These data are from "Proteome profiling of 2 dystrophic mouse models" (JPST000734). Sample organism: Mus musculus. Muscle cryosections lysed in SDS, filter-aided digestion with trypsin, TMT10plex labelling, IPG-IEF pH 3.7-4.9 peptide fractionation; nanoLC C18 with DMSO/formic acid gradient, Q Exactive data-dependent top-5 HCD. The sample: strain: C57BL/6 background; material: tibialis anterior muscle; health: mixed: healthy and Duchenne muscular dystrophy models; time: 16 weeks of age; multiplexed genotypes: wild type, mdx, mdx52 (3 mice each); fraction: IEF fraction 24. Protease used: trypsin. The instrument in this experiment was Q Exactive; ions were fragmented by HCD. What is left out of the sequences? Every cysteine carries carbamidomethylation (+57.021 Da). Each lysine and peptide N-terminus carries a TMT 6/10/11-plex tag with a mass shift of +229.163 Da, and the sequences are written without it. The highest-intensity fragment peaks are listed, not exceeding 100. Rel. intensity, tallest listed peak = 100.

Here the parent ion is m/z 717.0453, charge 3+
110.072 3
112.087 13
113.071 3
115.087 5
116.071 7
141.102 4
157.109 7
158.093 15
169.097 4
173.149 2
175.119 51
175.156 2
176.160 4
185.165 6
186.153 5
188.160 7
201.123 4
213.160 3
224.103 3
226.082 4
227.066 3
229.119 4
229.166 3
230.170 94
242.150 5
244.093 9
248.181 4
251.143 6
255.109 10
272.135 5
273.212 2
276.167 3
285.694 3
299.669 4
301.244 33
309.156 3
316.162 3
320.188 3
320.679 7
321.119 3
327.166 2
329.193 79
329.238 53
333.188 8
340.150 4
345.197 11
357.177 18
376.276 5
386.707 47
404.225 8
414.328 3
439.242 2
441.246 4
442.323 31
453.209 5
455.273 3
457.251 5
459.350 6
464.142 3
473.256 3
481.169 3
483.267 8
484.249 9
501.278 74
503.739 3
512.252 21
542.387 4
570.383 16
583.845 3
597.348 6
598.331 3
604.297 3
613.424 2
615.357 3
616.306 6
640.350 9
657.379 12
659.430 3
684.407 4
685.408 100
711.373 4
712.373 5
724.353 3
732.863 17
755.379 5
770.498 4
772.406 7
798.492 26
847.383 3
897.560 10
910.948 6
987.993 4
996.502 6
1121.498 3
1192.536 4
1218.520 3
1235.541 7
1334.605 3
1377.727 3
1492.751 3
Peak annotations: y1 (175.119); y2 (276.167); y3 (333.188); y4 (404.225); y5 (501.278); y5++ (251.143); y6 (657.379); y6++ (329.193); y7 (772.406); y7++ (386.707); y10++ (512.252); y14++ (732.863); y17++ (910.948); b1 (329.238); b2 (442.323); b3 (570.383); b4 (685.408); b5 (798.492); b6 (897.560); b11 (1377.727); b12 (1492.751); y1-H2O (157.109); y1-NH3 (158.093); y3-NH3 (316.162); y5-H2O (483.267); y5-NH3 (484.249); y6-NH3 (640.350); y6-H2O++ (320.188); y6-NH3++ (320.679); y7-NH3 (755.379); y10-NH3++ (503.739); y11-NH3 (1121.498); y12-NH3 (1235.541); y13-NH3 (1334.605); y14-NH3++ (724.353); a1 (301.244); a2 (414.328); a3 (542.387); a5 (770.498); precursor-NH3+++ (711.373); PA-CO internal (141.102); PA internal (169.097); LV-CO internal (185.165); DL-CO internal (201.123); LV internal (213.160); DL internal (229.119); LQ internal (242.150); QD internal (244.093); DR internal (272.135); PAGT internal (327.166); LQD internal (357.177); R-NH3 immonium (112.087); tag ion (230.170)
Assignment: VLQDLVNDGPD[Dehydrated]DRPAGTR [highly likely]
Modified residues: dehydration on D11 | Formula: C88[13C]4H150N27[15N]O31 | Bond coverage: 14 of 17 | From protein: PDZ and LIM domain protein 3 (Pdlim3, O70209) | Position in protein: 207-224 | Taxon: Mus musculus | Observed mass: 2148.114 Da | Residues whose order the peaks leave open: N7-D8, G9-D11